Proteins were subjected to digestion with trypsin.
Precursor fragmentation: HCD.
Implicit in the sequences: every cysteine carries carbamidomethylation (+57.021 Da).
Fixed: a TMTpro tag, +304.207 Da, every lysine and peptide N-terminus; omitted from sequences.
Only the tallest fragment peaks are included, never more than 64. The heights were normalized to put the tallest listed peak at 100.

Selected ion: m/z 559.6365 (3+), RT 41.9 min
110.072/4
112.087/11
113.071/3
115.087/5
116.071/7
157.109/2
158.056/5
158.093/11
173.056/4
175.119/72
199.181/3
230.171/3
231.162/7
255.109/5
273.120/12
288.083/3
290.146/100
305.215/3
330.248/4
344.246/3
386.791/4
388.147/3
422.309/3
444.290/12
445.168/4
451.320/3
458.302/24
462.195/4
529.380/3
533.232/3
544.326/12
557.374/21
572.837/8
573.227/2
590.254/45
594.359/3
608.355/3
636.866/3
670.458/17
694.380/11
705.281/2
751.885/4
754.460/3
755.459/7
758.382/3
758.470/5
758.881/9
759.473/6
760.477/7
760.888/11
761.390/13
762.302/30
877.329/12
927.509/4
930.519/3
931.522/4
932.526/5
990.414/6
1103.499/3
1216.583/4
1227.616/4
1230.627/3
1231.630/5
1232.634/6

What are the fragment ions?
112.087 is imm(R-NH3), 157.109 is y1-H2O+, 158.093 is y1-NH3+, 173.056 is int DG, 175.119 is y1+, 231.162 is b1++, 273.120 is y2-NH3+, 288.083 is int DGD, 290.146 is y2+, 305.215 is tag ion, 344.246 is b3++, 388.147 is y3-NH3+, 445.168 is y4-NH3+, 458.302 is b5++, 462.195 is y4+, 533.232 is y5+, 544.326 is b7++, 557.374 is b2-NH3+, 572.837 is b8++, 573.227 is y6-NH3+, 590.254 is y6+, 608.355 is b9++, 636.866 is b10++, 670.458 is b3-NH3+, 694.380 is b11++, 705.281 is y7+, 762.302 is y8+, 877.329 is y9+, 990.414 is y10+, 1103.499 is y11+, 1216.583 is y12+

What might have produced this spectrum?
RLLIDGDGAGDDR
Assignment confidence: 99%
Next best: n/a